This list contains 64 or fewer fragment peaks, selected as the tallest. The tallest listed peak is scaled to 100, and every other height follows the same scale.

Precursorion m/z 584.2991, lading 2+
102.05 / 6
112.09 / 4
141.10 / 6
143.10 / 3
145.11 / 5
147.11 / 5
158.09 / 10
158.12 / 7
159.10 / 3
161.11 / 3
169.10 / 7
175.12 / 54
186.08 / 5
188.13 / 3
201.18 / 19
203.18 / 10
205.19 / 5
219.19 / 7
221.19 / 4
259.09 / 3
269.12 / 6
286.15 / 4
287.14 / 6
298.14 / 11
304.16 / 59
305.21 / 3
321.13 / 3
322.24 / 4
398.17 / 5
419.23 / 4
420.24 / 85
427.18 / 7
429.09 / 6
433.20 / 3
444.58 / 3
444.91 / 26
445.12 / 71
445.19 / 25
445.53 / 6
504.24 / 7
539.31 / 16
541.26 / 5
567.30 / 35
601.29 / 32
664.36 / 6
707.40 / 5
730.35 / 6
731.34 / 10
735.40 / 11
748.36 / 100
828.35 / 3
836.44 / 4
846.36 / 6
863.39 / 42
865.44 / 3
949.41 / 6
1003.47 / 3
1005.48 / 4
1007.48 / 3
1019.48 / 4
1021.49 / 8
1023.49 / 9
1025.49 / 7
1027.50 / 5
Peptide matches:
* [iTRAQ8plex]-DFPAEER	99%
Modifications: an iTRAQ 8-plex tag on the N-terminus | Calculated mass: 1166.5875 Da | Precursor error: -3.3 ppm | Intensity explained: 59% | Bonds covered: 6 of 6 | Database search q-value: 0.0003 | From protein: phosphatidate phosphatase (Lpin3, A0A8I6AUU1) | Precursor neutral mass: 1166.584 Da | Stretches of unproven order: none
Peak identities: {"102.05": "imm E", "112.09": "imm R-17", "141.10": "int PA-28", "158.09": "y(1)-17", "169.10": "int PA", "175.12": "y(1)", "259.09": "int EE", "286.15": "y(2)-18", "287.14": "y(2)-17", "298.14": "int PAE", "304.16": "y(2)", "305.21": "intact tag", "420.24": "b(1)", "427.18": "int PAEE", "433.20": "y(3)", "504.24": "y(4)", "539.31": "a(2)", "567.30": "b(2)", "601.29": "y(5)", "664.36": "b(3)", "707.40": "a(4)", "730.35": "y(6)-18", "731.34": "y(6)-17", "735.40": "b(4)", "748.36": "y(6)"}

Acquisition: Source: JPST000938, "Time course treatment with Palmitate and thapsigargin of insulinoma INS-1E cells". Sample from Rattus rattus. Experimental condition: material: INS-1E insulinoma cells; strain: INS-1E. The proteins underwent trypsin digestion. The peptide ions were fragmented by HCD; the mass spectrometer was LTQ Orbitrap Velos.